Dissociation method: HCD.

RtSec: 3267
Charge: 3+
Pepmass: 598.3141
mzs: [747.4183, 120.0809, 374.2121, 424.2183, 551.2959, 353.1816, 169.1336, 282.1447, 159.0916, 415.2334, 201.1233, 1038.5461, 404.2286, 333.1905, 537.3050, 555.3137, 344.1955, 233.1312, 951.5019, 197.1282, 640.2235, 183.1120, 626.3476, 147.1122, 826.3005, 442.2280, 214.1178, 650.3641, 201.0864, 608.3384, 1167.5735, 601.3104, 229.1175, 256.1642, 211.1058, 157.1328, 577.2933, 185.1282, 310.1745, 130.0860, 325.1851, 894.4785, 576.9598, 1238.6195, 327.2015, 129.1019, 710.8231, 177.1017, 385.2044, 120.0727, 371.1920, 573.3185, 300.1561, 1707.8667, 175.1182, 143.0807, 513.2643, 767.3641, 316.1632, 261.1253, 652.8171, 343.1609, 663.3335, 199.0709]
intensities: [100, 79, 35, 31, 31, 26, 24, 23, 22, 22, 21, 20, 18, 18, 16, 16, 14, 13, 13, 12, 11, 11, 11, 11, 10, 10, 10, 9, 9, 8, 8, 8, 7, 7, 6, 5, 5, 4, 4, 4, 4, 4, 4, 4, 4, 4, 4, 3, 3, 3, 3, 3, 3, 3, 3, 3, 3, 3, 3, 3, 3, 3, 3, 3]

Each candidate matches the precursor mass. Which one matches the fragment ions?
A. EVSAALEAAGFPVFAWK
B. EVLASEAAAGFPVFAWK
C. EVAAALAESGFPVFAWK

Chosen: C (EVAAALAESGFPVFAWK). Per candidate, the matched b and y ions number 10 for A, 10 for B and 18 for C.

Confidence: very strong
Marked peaks:
* 147.1122 = y1
* 333.1905 = y2
* 404.2286 = y3
* 551.2959 = y4
* 650.3641 = y5
* 747.4183 = y6
* 374.2121 = y6 2+
* 894.4785 = y7
* 951.5019 = y8
* 1038.5461 = y9
* 1167.5735 = y10
* 1238.6195 = y11
* 229.1175 = b2
* 300.1561 = b3
* 371.1920 = b4
* 442.2280 = b5
* 555.3137 = b6
* 626.3476 = b7
* 129.1019 = y1-H2O
* 130.0860 = y1-NH3
* 316.1632 = y2-NH3
* 211.1058 = b2-H2O
* 282.1447 = b3-H2O
* 353.1816 = b4-H2O
* 424.2183 = b5-H2O
* 537.3050 = b6-H2O
* 608.3384 = b7-H2O
* 201.1233 = a2
* 143.0807 = internal AA
* 157.1328 = internal AL-CO
* 169.1336 = internal PV-CO
* 185.1282 = internal AL
* 197.1282 = internal PV
* 201.0864 = internal AE
* 214.1178 = internal AAA
* 256.1642 = internal AAL
* 327.2015 = internal AAAL
* 344.1955 = internal FPV
* 385.2044 = internal ALAE
* 415.2334 = internal PVFA
* 601.3104 = internal PVFAW
* 120.0809 = Imm-F
* 159.0916 = Imm-W